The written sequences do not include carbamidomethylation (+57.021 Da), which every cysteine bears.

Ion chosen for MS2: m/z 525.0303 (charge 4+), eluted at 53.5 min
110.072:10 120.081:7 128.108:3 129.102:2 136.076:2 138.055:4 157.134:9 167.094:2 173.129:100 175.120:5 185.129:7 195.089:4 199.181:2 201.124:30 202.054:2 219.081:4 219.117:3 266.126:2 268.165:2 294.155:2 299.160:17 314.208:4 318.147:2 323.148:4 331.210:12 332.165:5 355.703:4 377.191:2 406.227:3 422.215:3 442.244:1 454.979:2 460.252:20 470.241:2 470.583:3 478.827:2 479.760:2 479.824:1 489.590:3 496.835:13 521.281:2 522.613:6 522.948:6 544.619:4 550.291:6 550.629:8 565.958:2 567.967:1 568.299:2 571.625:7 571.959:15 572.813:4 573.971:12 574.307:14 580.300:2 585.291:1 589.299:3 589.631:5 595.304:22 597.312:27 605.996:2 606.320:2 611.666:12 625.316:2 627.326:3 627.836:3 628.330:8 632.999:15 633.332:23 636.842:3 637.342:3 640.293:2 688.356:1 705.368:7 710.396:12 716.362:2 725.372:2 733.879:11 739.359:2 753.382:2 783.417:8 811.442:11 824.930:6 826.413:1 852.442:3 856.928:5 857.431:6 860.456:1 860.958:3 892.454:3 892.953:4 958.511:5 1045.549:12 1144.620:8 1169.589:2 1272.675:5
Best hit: SLLAM[Oxidation]VGHQVSFTLHEGVR
Certainty: 0.99
Elemental formula: C92H149N27O27S
Residues the ladder does not order: S1-L2, G17-V18
Fragment ions:
  110.072 immonium H
  120.081 immonium F
  157.134 internal LA-CO
  167.094 internal GH-CO
  173.129 a2
  175.120 y1
  185.129 internal LA
  195.089 internal GH
  201.124 b2
  219.081 internal AM[Oxidation]
  266.126 internal HQ
  294.155 internal VGH
  299.160 y5++
  314.208 b3
  318.147 internal AM[Oxidation]V
  323.148 internal GHQ
  331.210 y3
  332.165 internal LAM[Oxidation]
  355.703 y6++
  406.227 y7++
  422.215 internal VGHQ
  442.244 y4-H2O
  460.252 y4
  470.583 y12+++
  479.760 y8++
  489.590 y13+++
  522.613 y14+++
  522.948 y14+++ 13C
  571.625 y15+++
  572.813 y10++
  589.631 b16+++
  595.304 y16+++
  597.312 y5
  627.836 y11-H2O++
  628.330 y11-NH3++
  632.999 y17+++
  633.332 y17+++ 13C
  636.842 y11++
  637.342 y11++ 13C
  705.368 y12++
  710.396 y6
  725.372 y13-NH3++
  733.879 y13++
  783.417 y14++
  811.442 y7
  824.930 y15-CH4SO++
  856.928 y15++
  857.431 y15++ 13C
  860.456 y16-CH4SO++
  892.454 y16++
  892.953 y16++ 13C
  958.511 y8
  1045.549 y9
  1144.620 y10
  1272.675 y11

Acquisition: Sampled organism(s): Homo sapiens. Digestion was done with trypsin. The data were collected using HCD fragmentation.